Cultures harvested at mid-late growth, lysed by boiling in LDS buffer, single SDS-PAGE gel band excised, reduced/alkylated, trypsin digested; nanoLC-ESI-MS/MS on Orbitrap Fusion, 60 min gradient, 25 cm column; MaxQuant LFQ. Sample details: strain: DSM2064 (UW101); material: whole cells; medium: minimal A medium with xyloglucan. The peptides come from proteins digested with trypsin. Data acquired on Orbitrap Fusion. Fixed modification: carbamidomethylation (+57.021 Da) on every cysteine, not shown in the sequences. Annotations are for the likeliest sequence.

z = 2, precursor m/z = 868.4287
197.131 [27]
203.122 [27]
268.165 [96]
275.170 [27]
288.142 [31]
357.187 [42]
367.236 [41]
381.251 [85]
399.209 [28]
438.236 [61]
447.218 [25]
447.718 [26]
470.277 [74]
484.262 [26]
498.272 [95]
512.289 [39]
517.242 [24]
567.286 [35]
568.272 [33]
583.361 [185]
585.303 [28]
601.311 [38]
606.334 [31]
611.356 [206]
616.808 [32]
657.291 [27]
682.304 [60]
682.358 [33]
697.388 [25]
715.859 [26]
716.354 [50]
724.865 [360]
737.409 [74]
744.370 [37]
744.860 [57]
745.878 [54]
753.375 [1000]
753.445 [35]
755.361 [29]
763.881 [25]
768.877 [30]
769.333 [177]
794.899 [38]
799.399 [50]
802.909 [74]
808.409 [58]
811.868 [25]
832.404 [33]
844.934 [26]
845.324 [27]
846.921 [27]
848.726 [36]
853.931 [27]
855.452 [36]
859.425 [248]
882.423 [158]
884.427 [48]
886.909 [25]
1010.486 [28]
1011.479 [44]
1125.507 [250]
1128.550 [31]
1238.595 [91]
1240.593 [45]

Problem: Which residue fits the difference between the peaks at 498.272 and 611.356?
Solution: Spacing 113.084 -> leucine or isoleucine (L/I), residue mass 113.084.

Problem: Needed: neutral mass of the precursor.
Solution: 1734.843 Da, calculated as (m/z − 1.00728) × 2.

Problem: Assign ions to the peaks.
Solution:
* 275.170 = y3
* 438.236 = y4
* 567.286 = y5
* 682.304 = y6
* 769.333 = y7
* 882.423 = y8
* 1010.486 = y9
* 1125.507 = y10
* 1238.595 = y11
* 724.865 = y13^2
* 753.375 = y14^2
* 802.909 = y15^2
* 288.142 = b3
* 498.272 = b5
* 611.356 = b6
* 715.859 = y13-18^2
* 716.354 = y13-17^2
* 744.370 = y14-18^2
* 744.860 = y14-17^2
* 203.122 = a2
* 470.277 = a5
* 583.361 = a6
* 859.425 = precursor-18^2
* 268.165 = internal-GPI
* 367.236 = internal-VGPI
* 381.251 = internal-GPII

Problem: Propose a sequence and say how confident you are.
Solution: MVGPIIDQLSDEYAGK (prob. 99%)

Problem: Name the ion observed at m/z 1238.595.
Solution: m/z 1238.595 represents y11, namely the last 11 residues (IDQLSDEYAGK), charge 1+.

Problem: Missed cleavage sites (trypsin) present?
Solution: There are none.

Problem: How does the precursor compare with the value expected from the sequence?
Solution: The expected m/z is 868.4322, making the error -4.0 ppm.

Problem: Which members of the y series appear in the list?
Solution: y3, y4, y5, y6, y7, y8, y9, y10, y11, y13, y14 and y15.